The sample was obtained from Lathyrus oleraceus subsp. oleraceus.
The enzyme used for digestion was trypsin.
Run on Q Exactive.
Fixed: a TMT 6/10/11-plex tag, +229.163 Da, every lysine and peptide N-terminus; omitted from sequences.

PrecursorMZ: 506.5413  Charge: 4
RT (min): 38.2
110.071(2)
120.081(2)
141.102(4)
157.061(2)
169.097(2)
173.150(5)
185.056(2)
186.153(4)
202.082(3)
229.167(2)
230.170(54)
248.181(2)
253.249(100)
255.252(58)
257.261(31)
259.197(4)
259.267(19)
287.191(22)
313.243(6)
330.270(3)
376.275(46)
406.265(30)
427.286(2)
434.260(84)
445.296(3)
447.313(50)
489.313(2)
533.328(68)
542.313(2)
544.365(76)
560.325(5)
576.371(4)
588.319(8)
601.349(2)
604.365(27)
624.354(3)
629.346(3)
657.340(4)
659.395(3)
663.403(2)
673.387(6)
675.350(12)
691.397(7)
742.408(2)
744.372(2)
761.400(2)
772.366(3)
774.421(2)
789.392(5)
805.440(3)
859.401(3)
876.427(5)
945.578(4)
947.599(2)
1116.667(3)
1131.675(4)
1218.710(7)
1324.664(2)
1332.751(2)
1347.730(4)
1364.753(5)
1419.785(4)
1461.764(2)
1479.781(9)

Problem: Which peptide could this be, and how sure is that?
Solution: GFVASNSKDDPAK - very high

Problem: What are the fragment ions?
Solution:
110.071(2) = unknown
120.081(2) = imm F
141.102(4) = int PA-CO
157.061(2) = unknown
169.097(2) = int PA
173.150(5) = unknown
185.056(2) = unknown
186.153(4) = unknown
202.082(3) = int SN
229.167(2) = unknown
230.170(54) = tag ion
248.181(2) = unknown
253.249(100) = unknown
255.252(58) = unknown
257.261(31) = unknown
259.197(4) = a1
259.267(19) = unknown
287.191(22) = b1
313.243(6) = unknown
330.270(3) = unknown
376.275(46) = y1
406.265(30) = a2
427.286(2) = int SK-H2O
434.260(84) = b2
445.296(3) = int SK
447.313(50) = y2
489.313(2) = unknown
533.328(68) = b3
542.313(2) = int SKD-H2O
544.365(76) = y3
560.325(5) = int SKD
576.371(4) = a4
588.319(8) = int KDD
601.349(2) = y7-NH3²⁺
604.365(27) = b4
624.354(3) = unknown
629.346(3) = unknown
657.340(4) = unknown
659.395(3) = y4
663.403(2) = a5
673.387(6) = b5-H2O
675.350(12) = int SKDD
691.397(7) = b5
742.408(2) = unknown
744.372(2) = unknown
761.400(2) = unknown
772.366(3) = unknown
774.421(2) = y5
789.392(5) = unknown
805.440(3) = b6
859.401(3) = unknown
876.427(5) = unknown
945.578(4) = unknown
947.599(2) = unknown
1116.667(3) = unknown
1131.675(4) = y6
1218.710(7) = y7
1324.664(2) = unknown
1332.751(2) = y8
1347.730(4) = b9-NH3
1364.753(5) = b9
1419.785(4) = y9
1461.764(2) = b10-H2O
1479.781(9) = b10

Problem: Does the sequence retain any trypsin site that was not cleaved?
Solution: Cleavage was missed after K8, for a total of 1.

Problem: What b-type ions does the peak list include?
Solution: b1, b2, b3, b4, b5, b6, b9 and b10.

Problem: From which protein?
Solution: Elongation factor 1-alpha (KIW84_076753, A0A9D4W086, Pisum sativum), residues 311 to 323 (not unique: other genes encoding it, 8).

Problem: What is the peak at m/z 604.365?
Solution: m/z 604.365: b4, the first 4 residues (GFVA), charge 1+.